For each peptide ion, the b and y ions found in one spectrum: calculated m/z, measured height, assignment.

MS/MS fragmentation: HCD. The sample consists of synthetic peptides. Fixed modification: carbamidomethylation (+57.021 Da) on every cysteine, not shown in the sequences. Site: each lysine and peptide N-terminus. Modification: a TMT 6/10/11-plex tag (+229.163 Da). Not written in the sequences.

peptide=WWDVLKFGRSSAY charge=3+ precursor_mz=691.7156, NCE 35
182.081;15 <y1+>
253.118;5 <y2+>
416.250;24 <b1+>
572.819;5 <y8++>
583.283;2 <y5+>
602.329;6 <b2+>
629.361;7 <y9++>
640.305;7 <y6+>
643.887;36 <b6++>
678.896;100 <y10++>
717.356;63 <b3+>
736.409;8 <y11++>
745.932;8 <b8++>
787.373;12 <y7+>
816.424;13 <b4+>
829.449;30 <y12++>
929.508;6 <b5+>
1144.631;3 <y8+>
1257.715;3 <y9+>

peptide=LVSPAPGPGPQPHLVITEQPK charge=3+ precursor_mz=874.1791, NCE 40
343.254;50 <b1+>
376.276;25 <y1+>
442.323;41 <b2+>
473.328;100 <y2+>
529.355;52 <b3+>
601.387;9 <y3+>
626.407;4 <b4+>
647.390;1 <y9++>
697.445;83 <b5+>
730.430;9 <y4+>
732.912;15 <b13++>
789.454;4 <b14++>
794.497;2 <b6+>
831.477;19 <y5+>
838.988;2 <b15++>
851.519;32 <b7+>
885.509;2 <y14++>
914.020;1 <y15++>
944.561;15 <y6+>
948.572;1 <b8+>
962.546;3 <y16++>
1005.593;16 <b9+>
1043.630;10 <y7+>
1156.714;5 <y8+>
1230.704;11 <b11+>
1293.773;1 <y9+>
1390.826;2 <y10+>

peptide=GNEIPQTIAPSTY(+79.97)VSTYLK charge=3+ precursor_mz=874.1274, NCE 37
287.192;1 <b1+>
376.276;41 <y1+>
401.235;3 <b2+>
489.360;30 <y2+>
530.277;53 <b3+>
643.361;100 <b4+>
652.423;18 <y3+>
734.370;10 <y10++>
740.414;2 <b5+>
753.471;14 <y4+>
769.889;2 <y11++>
840.503;35 <y5+>
868.473;12 <b6+>
939.571;14 <y6+>
969.520;15 <b7+>
1082.604;12 <b8+>
1153.641;15 <b9+>
1182.601;4 <y7+>
1283.649;2 <y8+>
1370.681;3 <y9+>
1467.733;6 <y10+>
1538.771;2 <y11+>

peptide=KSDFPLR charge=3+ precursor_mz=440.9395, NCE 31
175.119;51 <y1+>
294.218;5 <b1++>
337.734;2 <b2++>
385.256;5 <y3+>
395.247;100 <b3++>
468.781;64 <b4++>
517.308;25 <b5++>
532.324;48 <y4+>
573.850;38 <b6++>
647.351;2 <y5+>
734.383;5 <y6+>
789.487;1 <b3+>
936.555;2 <b4+>

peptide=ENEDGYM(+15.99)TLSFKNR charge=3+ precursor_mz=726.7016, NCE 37
175.119;35 <y1+>
289.162;8 <y2+>
323.714;4 <y3++>
359.213;31 <b1+>
397.248;13 <y4++>
440.764;11 <y5++>
473.256;17 <b2+>
497.306;46 <y6++>
547.830;20 <y7++>
602.298;23 <b3+>
621.347;3 <y8++>
646.420;7 <y3+>
702.879;1 <y9++>
717.325;100 <b4+>
731.390;15 <y10++>
774.347;72 <b5+>
788.903;1 <y11++>
793.488;14 <y4+>
880.520;37 <y5+>
937.410;54 <b6+>
945.471;3 <b12++>
1002.493;13 <b13++>
1084.445;4 <b7+>
1094.652;20 <y7+>
1185.493;3 <b8+>

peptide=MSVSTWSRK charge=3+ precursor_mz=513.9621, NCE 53
310.208;2 <y3++>
361.211;58 <b1+>
376.276;57 <y1+>
448.243;100 <b2+>
547.311;35 <b3+>
634.343;26 <b4+>
735.391;8 <b5+>
993.568;2 <y6+>

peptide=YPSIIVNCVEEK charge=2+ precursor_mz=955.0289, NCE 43
376.276;57 <y1+>
393.234;100 <b1+>
490.286;7 <b2+>
505.318;27 <y2+>
577.318;35 <b3+>
634.361;24 <y3+>
690.402;33 <b4+>
733.429;9 <y4+>
803.486;19 <b5+>
893.460;8 <y5+>
902.555;6 <b6+>
1007.503;11 <y6+>
1016.598;3 <b7+>
1106.571;8 <y7+>
1176.628;1 <b8+>
1219.655;2 <y8+>
1516.824;1 <y11+>

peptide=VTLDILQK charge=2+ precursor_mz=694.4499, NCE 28
329.239;94 <b1+>
376.276;51 <y1+>
430.286;32 <b2+>
504.334;38 <y2+>
543.370;21 <b3+>
617.418;42 <y3+>
658.397;100 <b4+>
730.502;69 <y4+>
771.481;27 <b5+>
845.529;21 <y5+>
884.565;16 <b6+>
958.613;11 <y6+>
1012.624;10 <b7+>
1059.661;35 <y7+>